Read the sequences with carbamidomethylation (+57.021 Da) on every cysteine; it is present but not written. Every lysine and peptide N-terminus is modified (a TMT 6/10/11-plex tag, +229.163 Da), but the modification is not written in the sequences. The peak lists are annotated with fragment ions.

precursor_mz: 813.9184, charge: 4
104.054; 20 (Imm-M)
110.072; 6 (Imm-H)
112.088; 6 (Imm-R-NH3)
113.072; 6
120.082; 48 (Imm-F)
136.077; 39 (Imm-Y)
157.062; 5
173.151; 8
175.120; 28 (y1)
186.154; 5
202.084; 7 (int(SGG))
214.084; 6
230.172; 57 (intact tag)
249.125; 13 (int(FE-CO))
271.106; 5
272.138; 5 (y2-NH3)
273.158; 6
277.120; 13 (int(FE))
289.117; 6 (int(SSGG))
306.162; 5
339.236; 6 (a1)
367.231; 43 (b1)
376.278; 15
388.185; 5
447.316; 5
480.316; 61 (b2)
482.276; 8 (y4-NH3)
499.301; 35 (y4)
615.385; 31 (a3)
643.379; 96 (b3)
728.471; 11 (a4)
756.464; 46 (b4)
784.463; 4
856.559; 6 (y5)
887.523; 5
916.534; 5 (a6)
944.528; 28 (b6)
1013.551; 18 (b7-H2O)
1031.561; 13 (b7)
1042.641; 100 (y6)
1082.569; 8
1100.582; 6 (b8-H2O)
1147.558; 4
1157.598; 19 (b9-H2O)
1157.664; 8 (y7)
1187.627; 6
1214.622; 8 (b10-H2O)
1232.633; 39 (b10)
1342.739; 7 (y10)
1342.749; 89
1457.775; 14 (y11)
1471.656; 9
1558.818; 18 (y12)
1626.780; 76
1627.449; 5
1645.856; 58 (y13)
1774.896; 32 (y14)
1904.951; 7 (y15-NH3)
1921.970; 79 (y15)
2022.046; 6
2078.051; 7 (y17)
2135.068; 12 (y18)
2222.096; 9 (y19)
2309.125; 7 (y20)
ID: HLYIGMSSGGVFESTDGGADWKPLNR
Confidence in the match: near certain
Share of listed intensity explained: 79%
Source protein: Glycosyl hydrolase (H16_B2250, Q0JYZ2)
Precursor neutral mass: 3251.644 Da
Order taken from the database: G5-M6, G17-A19, P23-N25

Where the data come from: Source species: Cupriavidus necator H16. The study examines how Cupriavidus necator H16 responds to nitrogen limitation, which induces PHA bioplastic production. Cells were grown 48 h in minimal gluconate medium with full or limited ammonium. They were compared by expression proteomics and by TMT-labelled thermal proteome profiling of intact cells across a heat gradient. Sample details: strain: H16; material: cells. Digested with trypsin. Instrument used: Q Exactive. Charge deconvolution was applied to those fragments whose charge was readable.